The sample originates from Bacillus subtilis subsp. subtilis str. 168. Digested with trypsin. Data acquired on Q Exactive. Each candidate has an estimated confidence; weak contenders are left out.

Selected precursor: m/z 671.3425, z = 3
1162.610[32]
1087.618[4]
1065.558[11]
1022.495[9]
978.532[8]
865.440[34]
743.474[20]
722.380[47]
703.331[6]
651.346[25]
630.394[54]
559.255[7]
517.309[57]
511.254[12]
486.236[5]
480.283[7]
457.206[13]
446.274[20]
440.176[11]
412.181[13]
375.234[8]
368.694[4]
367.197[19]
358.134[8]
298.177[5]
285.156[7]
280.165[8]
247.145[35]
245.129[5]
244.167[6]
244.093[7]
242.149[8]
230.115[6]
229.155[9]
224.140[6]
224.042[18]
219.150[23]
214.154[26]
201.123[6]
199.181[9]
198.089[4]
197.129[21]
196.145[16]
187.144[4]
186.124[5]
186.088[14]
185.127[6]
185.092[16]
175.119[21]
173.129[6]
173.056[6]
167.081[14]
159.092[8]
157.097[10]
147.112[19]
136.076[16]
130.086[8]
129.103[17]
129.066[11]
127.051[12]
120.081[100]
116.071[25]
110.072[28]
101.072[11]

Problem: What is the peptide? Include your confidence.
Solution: GDANVFVFPSLE(+14.02)AGNIGYK (highly likely)

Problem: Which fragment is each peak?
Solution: 147.112 is y1, 367.197 is y3, 480.283 is y4, 651.346 is y6, 722.380 is y7, 865.440 is y8, 978.532 is y9, 1065.558 is y10, 1162.610 is y11, 173.056 is b2, 244.093 is b3, 358.134 is b4, 457.206 is b5, 129.103 is y1-H2O, 130.086 is y1-NH3, 440.176 is b5-NH3, 280.165 is internal-PSL-H2O, 285.156 is internal-ANV, 298.177 is internal-PSL, 120.081 is immonium F, 136.076 is immonium Y

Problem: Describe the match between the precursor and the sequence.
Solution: Calculation gives m/z 671.3423, hence an error of +0.3 ppm.

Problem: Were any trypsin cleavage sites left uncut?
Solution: The peptide contains none.